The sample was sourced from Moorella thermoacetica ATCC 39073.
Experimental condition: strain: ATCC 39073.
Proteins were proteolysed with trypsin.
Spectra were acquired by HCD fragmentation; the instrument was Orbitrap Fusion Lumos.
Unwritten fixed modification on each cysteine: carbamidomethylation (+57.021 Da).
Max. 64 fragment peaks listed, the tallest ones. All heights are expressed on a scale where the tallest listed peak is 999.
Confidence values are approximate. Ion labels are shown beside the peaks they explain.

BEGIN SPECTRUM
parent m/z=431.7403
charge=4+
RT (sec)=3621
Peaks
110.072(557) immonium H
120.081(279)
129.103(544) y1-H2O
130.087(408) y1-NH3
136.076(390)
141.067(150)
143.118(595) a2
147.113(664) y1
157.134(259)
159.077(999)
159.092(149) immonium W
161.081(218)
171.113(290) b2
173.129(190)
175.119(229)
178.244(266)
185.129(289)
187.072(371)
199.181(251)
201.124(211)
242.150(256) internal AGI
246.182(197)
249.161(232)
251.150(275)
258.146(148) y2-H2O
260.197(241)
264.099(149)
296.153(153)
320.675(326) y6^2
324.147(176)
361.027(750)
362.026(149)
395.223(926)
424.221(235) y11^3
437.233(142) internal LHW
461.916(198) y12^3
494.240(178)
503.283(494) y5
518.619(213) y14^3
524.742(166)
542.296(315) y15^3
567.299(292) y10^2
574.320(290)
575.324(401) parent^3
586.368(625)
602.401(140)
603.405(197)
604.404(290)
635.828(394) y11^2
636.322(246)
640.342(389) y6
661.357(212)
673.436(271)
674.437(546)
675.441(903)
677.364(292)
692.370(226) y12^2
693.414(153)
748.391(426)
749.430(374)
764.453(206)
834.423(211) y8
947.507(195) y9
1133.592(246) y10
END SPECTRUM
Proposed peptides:
1. VAGILHWLGHHGGLEK (0.99)
Monoisotopic mass: 1722.9318 Da; Intensity explained: 38%; Measured neutral mass: 1722.932 Da